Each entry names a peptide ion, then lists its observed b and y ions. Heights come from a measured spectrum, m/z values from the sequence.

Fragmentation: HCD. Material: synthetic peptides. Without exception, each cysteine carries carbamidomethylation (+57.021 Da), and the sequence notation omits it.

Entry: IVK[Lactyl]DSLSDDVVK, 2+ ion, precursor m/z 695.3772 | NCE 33
147.1128 13 y1
213.1598 24 b2
246.1812 14 y2
345.2496 7 y3
413.2758 17 b3
460.2766 14 y4
528.3028 3 b4
575.3035 7 y5
589.3010 17 y10²⁺
615.3348 2 b5
638.8352 6 y11²⁺
662.3356 30 y6
775.4196 13 y7
862.4517 44 y8
977.4786 100 y9
1045.5048 2 b9
1177.5947 89 y10
1276.6631 12 y11

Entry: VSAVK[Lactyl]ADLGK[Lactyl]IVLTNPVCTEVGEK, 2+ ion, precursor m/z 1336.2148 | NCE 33
147.1128 40 y1
258.1448 100 b3
333.1768 74 y3
357.2133 27 b4
432.2453 50 y4
557.3293 27 b5
561.2878 32 y5
628.3665 48 b6
662.3356 58 y6
743.3934 51 b7
856.4775 39 b8
913.4989 26 b9
1113.6150 45 b10
1226.6991 35 b11

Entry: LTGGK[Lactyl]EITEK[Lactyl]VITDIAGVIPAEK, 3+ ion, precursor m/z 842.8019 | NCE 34
147.1128 6 y1
215.1390 7 b2
276.1554 7 y2
347.1925 4 y3
444.2453 100 y4
529.2980 5 b5
557.3293 13 y5
601.3192 9 b10²⁺
650.8534 5 b11²⁺
656.3978 5 y6
658.3406 12 b6
707.3954 3 b12²⁺
713.4192 30 y7
771.4247 12 b7
784.4564 28 y8
872.4724 4 b8
897.5404 5 y9
1001.5150 12 b9
1012.5673 7 y10
1113.6150 10 y11
1201.6311 18 b10
1226.6991 5 y12
1300.6995 11 b11

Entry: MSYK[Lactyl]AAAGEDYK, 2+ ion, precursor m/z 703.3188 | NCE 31
147.1128 16 y1
219.0798 16 b2
310.1761 30 y2
341.6558 1 y6²⁺
382.1431 6 b3
425.2031 13 y3
512.7509 6 y9²⁺
554.2457 6 y4
582.2592 7 b4
594.2826 10 y10²⁺
611.2672 25 y5
653.2963 1 b5
682.3043 32 y6
724.3334 1 b6
753.3414 57 y7
795.3705 1 b7
824.3785 100 y8
852.3920 1 b8
1024.4945 26 y9
1096.4615 1 b10
1187.5579 14 y10
1259.5249 1 b11
1274.5900 8 y11